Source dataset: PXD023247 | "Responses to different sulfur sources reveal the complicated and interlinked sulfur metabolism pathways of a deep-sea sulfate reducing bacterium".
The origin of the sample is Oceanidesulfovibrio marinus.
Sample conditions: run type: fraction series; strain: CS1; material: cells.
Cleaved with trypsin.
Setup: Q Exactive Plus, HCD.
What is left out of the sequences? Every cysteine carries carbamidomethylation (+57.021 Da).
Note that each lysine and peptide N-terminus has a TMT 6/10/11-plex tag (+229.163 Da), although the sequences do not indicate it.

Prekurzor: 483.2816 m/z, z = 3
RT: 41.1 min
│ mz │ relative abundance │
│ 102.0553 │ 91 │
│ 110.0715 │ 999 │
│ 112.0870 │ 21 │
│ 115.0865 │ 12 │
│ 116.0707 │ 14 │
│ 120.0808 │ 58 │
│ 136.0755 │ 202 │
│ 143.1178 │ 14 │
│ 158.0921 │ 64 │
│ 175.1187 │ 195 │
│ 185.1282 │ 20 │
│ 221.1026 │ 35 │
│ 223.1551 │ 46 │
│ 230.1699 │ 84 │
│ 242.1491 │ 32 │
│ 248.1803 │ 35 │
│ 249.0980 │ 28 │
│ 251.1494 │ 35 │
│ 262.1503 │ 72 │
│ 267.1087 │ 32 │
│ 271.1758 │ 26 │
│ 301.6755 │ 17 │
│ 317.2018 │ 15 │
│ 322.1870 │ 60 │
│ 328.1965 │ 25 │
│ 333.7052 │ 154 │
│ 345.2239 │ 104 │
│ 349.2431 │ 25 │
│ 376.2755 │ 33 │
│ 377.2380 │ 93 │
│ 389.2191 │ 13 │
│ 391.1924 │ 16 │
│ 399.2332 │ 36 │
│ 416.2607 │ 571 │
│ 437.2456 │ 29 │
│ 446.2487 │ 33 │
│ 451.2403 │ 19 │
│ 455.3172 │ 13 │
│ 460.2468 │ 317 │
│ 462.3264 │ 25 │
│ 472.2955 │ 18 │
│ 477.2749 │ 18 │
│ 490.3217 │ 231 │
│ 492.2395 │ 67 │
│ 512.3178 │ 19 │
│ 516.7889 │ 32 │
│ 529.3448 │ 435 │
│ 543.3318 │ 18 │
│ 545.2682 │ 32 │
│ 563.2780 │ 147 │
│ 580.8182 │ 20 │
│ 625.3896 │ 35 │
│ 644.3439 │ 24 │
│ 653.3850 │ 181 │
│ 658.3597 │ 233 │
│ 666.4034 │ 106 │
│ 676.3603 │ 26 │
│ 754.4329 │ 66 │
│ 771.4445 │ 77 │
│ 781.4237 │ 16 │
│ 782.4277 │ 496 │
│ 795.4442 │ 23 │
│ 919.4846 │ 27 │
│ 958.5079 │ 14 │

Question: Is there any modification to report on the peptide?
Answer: No, none.

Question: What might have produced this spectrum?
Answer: FLYEHLAGLR
P(correct): 99%
Next best: n/a

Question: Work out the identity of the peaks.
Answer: imm. E 102.06, imm. H 110.07, imm. R-NH3 112.09, imm. F 120.08, imm. Y 136.08, y1-NH3+ 158.09, y1+ 175.12, internal-LA 185.13, internal-HL-CO 223.16, tag ion 230.17, internal-LAG 242.15, internal-EH-H2O 249.10, internal-HL 251.15, internal-EH 267.11, y2-NH3+ 271.18, internal-HLA 322.19, y3-NH3+ 328.20, y6++ 333.71, y3+ 345.22, a1+ 349.24, b1+ 377.24, y7-H2O++ 389.22, y4-NH3+ 399.23, y4+ 416.26, b5-H2O++ 451.24, b5++ 460.25, a2+ 462.33, precursor-H2O+++ 477.27, b2+ 490.32, y5-NH3+ 512.32, b6++ 516.79, y5+ 529.34, b8++ 580.82, a3+ 625.39, b3+ 653.39, y6+ 666.40, a4+ 754.43, b4+ 782.43, y7+ 795.44, b5+ 919.48, y8+ 958.51
Probably co-isolated: ELADIIATESR, 3+, precursor 482.94. Ions: y2+ 262.15, y3+ 391.19, b2+ 472.30, y4+ 492.24, b3+ 543.33, y5+ 563.28, b4+ 658.36, y6+ 676.36, b5+ 771.44